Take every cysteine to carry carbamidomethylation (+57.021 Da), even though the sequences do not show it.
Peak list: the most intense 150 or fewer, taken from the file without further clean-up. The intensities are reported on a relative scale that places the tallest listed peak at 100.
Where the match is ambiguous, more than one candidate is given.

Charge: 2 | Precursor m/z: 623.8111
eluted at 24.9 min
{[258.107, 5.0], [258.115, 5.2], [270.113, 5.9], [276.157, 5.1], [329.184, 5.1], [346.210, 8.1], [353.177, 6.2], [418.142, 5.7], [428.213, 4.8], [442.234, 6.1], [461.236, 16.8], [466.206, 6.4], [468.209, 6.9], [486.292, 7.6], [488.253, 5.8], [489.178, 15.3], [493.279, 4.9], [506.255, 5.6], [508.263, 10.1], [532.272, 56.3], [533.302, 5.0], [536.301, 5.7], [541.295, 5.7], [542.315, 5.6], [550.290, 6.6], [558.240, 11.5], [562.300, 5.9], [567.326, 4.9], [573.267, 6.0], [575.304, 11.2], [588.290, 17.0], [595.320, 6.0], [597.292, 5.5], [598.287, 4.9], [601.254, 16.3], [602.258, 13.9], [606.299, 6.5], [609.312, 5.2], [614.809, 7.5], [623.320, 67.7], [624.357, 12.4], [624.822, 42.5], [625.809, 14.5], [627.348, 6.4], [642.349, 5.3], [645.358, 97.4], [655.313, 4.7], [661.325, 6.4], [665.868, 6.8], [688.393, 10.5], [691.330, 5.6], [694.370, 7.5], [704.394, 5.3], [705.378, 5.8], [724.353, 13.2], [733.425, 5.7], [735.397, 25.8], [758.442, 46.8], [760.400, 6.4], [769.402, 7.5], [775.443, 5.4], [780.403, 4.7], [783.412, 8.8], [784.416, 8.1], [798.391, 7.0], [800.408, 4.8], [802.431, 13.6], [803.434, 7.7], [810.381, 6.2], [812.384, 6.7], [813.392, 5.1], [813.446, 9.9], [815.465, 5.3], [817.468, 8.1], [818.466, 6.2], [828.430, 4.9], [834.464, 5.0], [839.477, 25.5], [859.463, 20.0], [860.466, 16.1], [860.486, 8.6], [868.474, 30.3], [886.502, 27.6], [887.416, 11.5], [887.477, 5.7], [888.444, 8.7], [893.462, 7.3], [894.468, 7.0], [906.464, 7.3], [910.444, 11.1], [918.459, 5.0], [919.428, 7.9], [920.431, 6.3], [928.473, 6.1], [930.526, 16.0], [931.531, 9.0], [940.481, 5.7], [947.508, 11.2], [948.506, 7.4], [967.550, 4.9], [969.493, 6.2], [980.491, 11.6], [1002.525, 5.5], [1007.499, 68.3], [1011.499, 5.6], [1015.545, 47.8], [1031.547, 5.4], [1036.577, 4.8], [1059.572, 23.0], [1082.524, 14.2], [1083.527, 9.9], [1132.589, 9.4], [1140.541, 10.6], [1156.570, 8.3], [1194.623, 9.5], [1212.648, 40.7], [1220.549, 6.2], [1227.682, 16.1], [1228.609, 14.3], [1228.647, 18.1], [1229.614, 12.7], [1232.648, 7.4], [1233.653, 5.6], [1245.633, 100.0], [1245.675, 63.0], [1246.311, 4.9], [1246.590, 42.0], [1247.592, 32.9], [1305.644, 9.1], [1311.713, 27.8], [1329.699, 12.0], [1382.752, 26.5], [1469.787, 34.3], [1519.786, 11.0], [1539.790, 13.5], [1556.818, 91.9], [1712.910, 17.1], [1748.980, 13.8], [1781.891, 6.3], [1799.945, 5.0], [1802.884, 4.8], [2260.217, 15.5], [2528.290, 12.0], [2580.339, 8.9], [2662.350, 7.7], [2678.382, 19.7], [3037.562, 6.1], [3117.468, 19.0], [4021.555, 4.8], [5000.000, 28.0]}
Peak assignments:
  329.184 y3-NH3
  346.210 y3
  418.142 internal CEQ
  428.213 internal LADQ
  461.236 y4
  489.178 b4
  532.272 y5
  588.290 y10²⁺
  614.809 precursor-H2O²⁺
  627.348 y6-H2O
  645.358 y6
  758.442 y7
  886.502 y8
  1015.545 y9
Sequence: ACEQLLADQAK (0.99)
Chemical formula: C51H87N15O19S; Bonds covered: 8 of 10; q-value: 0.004; Observed mass: 1245.608 Da

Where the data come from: Sample from Adineta vaga. Sample conditions: material: whole animal soluble protein extract. enzyme=trypsin. Run on timsTOF Pro.